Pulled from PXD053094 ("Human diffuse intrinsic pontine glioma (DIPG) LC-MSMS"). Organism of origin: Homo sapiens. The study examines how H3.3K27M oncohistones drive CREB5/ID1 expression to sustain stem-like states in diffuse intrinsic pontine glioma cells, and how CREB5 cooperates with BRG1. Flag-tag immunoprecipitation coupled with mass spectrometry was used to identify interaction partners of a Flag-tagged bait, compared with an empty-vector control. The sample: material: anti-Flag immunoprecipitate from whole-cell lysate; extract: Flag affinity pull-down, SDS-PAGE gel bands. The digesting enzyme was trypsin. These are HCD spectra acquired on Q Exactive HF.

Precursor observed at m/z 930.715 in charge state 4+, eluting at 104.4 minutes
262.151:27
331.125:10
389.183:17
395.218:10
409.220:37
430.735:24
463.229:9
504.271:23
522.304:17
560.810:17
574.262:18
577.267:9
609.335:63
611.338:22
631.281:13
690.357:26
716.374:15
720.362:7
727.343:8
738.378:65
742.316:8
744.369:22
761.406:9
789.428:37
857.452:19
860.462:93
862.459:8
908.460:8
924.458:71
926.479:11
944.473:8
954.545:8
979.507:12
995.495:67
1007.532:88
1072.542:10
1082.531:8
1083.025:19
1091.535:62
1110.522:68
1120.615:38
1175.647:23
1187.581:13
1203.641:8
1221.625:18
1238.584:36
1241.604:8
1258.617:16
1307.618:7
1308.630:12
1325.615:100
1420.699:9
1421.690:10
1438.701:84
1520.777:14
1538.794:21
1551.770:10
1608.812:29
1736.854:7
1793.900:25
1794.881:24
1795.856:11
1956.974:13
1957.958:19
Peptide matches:
- GHPLGDIVAFLTSTEPQYGQGILSQDAWESLFSR 99%
Calculated mass: 3718.8267 Da
Intensity explained: 82%
Backbone bonds with an ion: 24 of 33
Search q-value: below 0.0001
Protein match: Fatty acid synthase (FASN, P49327)
Position in protein: 1350-1383
Precursor neutral mass: 3718.831 Da
Peak labels: y2 (262.151); internal SQD (331.125); internal PQY (389.183); b8(2+) (395.218); y3 (409.220); b9(2+) (430.735); b10(2+) (504.271); y4 (522.304); b11(2+) (560.810); internal PQYGQ (574.262); b6 (577.267); y5 (609.335); b12(2+) (611.338); internal PQYGQG (631.281); b7 (690.357); y6-18 (720.362); y6 (738.378); b8 (789.428); b9 (860.462); y7 (924.458); y8 (995.495); b10 (1007.532); y19-18(2+) (1082.531); y19-17(2+) (1083.025); y19(2+) (1091.535); y9 (1110.522); b11 (1120.615); b12-18 (1203.641); y33(3+) (1221.625); y10 (1238.584); y11-18 (1307.618); y11 (1325.615); y12-18 (1420.699); y12-18 M+1 (1421.690); y12 (1438.701); b15-18 (1520.777); b15 (1538.794); y13 (1551.770); y14 (1608.812); y15 (1736.854); y16 (1793.900)